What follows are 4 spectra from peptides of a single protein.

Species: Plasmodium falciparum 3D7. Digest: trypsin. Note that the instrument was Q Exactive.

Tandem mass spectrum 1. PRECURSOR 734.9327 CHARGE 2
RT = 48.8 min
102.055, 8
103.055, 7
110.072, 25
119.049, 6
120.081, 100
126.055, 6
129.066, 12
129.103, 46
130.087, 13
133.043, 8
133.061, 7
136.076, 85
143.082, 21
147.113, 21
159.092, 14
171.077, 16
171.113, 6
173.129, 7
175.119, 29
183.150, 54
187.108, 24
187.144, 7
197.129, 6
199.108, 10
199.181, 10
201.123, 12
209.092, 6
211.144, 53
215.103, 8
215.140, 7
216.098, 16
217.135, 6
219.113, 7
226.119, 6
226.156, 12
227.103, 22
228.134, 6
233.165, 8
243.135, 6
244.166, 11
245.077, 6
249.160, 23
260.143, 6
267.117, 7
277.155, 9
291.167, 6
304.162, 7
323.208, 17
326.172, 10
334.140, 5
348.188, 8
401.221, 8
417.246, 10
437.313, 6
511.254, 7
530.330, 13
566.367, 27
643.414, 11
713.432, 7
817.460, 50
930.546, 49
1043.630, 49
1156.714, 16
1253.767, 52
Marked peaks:
  1253.767 y10+
  817.460 y6+
  930.546 y7+
  1043.630 y8+
  175.119 y1+
  216.098 b2+
  1156.714 y9+
  530.330 y4+
  643.414 y5+
  417.246 y3+
  102.055 imm(E)
  401.221 int LLC(pam)
  304.162 y2+
  437.313 int PLLL
Peptide call: NTPLLLC(pam)LLIER [90%]

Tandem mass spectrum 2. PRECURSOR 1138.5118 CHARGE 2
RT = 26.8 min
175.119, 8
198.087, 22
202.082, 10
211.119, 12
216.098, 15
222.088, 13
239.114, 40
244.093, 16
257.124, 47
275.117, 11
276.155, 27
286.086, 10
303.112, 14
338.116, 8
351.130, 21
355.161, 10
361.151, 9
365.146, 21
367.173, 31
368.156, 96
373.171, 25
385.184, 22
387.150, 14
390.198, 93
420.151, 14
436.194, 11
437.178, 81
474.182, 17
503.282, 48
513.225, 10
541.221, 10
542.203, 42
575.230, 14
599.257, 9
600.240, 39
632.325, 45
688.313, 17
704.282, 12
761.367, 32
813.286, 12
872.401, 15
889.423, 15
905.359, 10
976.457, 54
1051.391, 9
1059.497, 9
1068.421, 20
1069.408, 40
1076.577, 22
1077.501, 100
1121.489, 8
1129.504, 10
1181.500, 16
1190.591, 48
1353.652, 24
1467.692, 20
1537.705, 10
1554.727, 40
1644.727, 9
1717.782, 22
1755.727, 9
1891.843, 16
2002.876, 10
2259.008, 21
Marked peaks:
  1077.501 y9+
  368.156 b3-NH3+
  390.198 y3+
  976.457 y8+
  503.282 y4+
  1190.591 y10+
  257.124 b2+
  632.325 y5+
  542.203 b4-NH3+
  1554.727 y13+
  1069.408 b8-NH3+
  239.114 b2-H2O+
  761.367 y6+
  367.173 b3-H2O+
  276.155 y2+
  373.171 y3-NH3+
  1353.652 y11+
  1717.782 y14+
  198.087 int SQ-H2O
  385.184 b3+
  365.146 int YSN
  1467.692 y12+
  1068.421 b8-H2O+
  474.182 int SQEE
  244.093 int NE
  1181.500 b9-H2O+
  1891.843 y15+
  216.098 int SQ
  872.401 y7-NH3+
  889.423 y7+
  303.112 int QC(pam)
  387.150 int QEE
  704.282 b5-H2O+
  275.117 int QC(pam)-CO
  905.359 b7-H2O+
  1537.705 y13-NH3+
  1129.504 prec-H2O++
  202.082 int SN
  541.221 b4-H2O+
  2002.876 y16-NH3+
  1059.497 y9-H2O+
  1755.727 b14-H2O+
  338.116 int C(pam)Y
Peptide call: QQQC(pam)YSNYITSQEEINEK [90%]

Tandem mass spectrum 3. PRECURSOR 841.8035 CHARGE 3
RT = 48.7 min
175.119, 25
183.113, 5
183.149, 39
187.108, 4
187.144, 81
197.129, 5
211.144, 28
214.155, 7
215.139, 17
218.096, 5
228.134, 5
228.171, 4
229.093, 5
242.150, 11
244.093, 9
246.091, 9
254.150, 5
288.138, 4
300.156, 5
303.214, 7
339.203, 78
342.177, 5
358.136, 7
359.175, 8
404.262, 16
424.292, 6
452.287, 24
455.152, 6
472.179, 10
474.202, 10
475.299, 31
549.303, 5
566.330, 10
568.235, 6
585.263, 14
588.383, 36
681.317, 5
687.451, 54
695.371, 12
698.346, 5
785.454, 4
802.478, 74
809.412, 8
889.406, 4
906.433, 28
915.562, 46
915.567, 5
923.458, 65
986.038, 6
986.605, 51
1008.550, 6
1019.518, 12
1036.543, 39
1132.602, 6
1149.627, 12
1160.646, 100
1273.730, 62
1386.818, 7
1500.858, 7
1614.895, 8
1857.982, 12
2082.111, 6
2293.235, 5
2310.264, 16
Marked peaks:
  1160.646 y10+
  187.144 a2+
  339.203 int PLQ
  802.478 y7+
  1273.730 y11+
  687.451 y6+
  986.605 y9+
  915.562 y8+
  183.149 int IP-CO
  588.383 y5+
  475.299 y4+
  211.144 int IP
  175.119 y1+
  452.287 int IPLQ
  215.139 b2+
  404.262 y3+
  695.371 int PLQINE
  1857.982 y16+
  242.150 int LQ
  566.330 int PLQIN
  474.202 int C(pam)AID
  472.179 int NENN
  244.093 int NE
  246.091 int C(pam)A
  1614.895 y14+
  359.175 int LC(pam)A
  1386.818 y12+
  1500.858 y13+
  303.214 y2+
  358.136 int NEN
  214.155 int LQ-CO
  986.038 y17++
  2082.111 y18-NH3+
  197.129 b2-H2O+
  218.096 int C(pam)A-CO
  342.177 int NNI
  229.093 int NN
  228.134 int IN
  300.156 int AID
  785.454 y7-NH3+
  288.138 int LC(pam)
Peptide call: TIPLQINENNILC(pam)AIDVLATKR [90%]

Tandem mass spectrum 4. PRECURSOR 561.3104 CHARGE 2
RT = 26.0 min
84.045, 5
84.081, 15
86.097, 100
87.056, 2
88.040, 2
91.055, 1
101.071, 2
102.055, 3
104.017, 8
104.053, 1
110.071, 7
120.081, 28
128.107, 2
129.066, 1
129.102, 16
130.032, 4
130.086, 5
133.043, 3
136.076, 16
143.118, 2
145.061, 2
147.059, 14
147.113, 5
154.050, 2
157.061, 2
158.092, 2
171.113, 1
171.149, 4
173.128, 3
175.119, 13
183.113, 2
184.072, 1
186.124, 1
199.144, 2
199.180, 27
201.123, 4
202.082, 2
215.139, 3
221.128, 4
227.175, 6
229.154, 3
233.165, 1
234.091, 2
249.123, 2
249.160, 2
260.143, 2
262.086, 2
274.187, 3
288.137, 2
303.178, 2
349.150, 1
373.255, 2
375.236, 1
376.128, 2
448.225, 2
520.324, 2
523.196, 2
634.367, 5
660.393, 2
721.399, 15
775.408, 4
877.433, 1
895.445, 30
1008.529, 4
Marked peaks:
  86.097 imm(L/I)
  895.445 y7+
  120.081 imm(F)
  199.180 a2+
  721.399 y6+
  175.119 y1+
  227.175 b2+
  634.367 y5+
  1008.529 y8+
  171.149 int VV-CO
  274.187 y2+
  448.225 y7++
  520.324 y4+
  260.143 int LC(pam)-CO
  373.255 y3+
  87.056 imm(N)
  262.086 int C(pam)S
  202.082 int SN
  199.144 int VV
  376.128 int C(pam)SN
  158.092 y1-NH3+
  523.196 int C(pam)SNF
  234.091 int C(pam)S-CO
  288.137 int LC(pam)
  877.433 y7-H2O+
  349.150 int SNF
  184.072 int SN-H2O
Peptide call: ILC(pam)SNFVVR [90%]

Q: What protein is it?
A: Mediator of RNA polymerase II transcription subunit 14 (PF3D7_0709300, Q8IBZ6).